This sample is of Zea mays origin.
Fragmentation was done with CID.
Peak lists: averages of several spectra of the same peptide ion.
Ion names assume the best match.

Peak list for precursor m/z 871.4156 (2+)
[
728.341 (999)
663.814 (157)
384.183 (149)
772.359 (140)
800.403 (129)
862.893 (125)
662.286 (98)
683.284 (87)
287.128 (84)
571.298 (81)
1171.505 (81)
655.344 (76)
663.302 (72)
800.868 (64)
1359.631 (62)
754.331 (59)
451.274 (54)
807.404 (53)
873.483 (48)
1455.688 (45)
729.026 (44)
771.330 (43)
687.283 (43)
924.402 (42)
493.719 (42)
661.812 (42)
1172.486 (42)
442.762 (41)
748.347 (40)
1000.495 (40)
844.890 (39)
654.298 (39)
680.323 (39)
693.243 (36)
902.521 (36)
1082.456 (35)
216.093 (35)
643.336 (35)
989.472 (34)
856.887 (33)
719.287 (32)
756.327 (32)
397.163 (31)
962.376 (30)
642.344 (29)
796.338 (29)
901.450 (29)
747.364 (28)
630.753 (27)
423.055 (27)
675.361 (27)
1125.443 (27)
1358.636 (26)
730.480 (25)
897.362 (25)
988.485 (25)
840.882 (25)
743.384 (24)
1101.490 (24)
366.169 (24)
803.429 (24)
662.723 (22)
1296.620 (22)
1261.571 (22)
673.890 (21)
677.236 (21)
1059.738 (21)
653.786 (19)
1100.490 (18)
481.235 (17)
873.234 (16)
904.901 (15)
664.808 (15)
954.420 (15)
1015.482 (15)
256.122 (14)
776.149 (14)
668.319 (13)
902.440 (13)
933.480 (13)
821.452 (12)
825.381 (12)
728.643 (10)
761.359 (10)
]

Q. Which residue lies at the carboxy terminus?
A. Lysine, i.e. K.

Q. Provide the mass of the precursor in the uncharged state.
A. Using (m/z − 1.00728) × 2, the mass is 1740.817 Da.

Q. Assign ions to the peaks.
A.
571.298,y5
642.344,y6 +A
743.384,y7 +T
800.403,y8 +G
901.450,y9 +T
988.485,y10 +S
1261.571,y13 +SDA
1358.636,y14 +P
1455.688,y15 +P
728.341,y15^2
287.128,b4
384.183,b5 +P
481.235,b6 +P
683.284,b8 +SD
754.331,b9 +A
1100.490,b13
1171.505,b14 +A
366.169,b5-H2O
924.402,b11-H2O
1082.456,b13-H2O
862.893,prec-NH3^2
216.093,int(AGS)
397.163,int(PPSD)
902.440,y9 iso1
1101.490,b13 iso1

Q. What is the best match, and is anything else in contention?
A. AAGSPPSDASTGTAPTPEK [99%]

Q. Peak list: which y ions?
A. y5, y6, y7, y8, y9, y10, y13, y14 and y15.

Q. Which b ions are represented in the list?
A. b4, b5, b6, b8, b9, b13 and b14.